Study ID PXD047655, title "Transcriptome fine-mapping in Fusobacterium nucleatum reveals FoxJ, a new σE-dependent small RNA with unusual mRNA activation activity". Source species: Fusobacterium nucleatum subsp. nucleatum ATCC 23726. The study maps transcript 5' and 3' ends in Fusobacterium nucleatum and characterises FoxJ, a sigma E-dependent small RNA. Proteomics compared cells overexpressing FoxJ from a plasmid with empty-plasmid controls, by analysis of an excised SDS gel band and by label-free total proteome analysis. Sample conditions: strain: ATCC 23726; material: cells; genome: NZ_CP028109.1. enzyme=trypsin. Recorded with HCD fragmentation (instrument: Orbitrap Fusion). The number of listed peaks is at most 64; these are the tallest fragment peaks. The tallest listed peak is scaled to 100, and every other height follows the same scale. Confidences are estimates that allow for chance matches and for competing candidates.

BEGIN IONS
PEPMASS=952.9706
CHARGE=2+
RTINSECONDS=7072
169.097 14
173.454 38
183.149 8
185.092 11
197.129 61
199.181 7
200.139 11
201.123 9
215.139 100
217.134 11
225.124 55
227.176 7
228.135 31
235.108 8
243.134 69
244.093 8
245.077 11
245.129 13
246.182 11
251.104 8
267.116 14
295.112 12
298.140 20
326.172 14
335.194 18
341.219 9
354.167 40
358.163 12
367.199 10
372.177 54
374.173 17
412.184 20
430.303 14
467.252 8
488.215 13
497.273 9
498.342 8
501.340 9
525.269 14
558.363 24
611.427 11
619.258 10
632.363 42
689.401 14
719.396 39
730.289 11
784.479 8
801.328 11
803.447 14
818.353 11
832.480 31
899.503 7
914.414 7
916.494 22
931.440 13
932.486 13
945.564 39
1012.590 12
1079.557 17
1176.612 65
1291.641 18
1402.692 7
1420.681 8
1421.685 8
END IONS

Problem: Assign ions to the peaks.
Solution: a2 (215.139), internal PF-CO (217.134), b2-H2O (225.124), b2 (243.134), internal EN (244.093), internal ED (245.077), internal PF (245.129), y2 (246.182), b3-H2O (354.167), internal LED (358.163), b3 (372.177), internal PFE (374.173), y4 (430.303), b4-H2O (467.252), internal PFEN (488.215), y5 (501.340), y6 (558.363), internal PFENM (619.258), y7 (689.401), y8 (803.447), y9 (932.486), y10 (1079.557), y11 (1176.612), y12 (1291.641), y13 (1420.681), y13 13C (1421.685)

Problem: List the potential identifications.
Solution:
- EIELEDPFENMGAALVK, high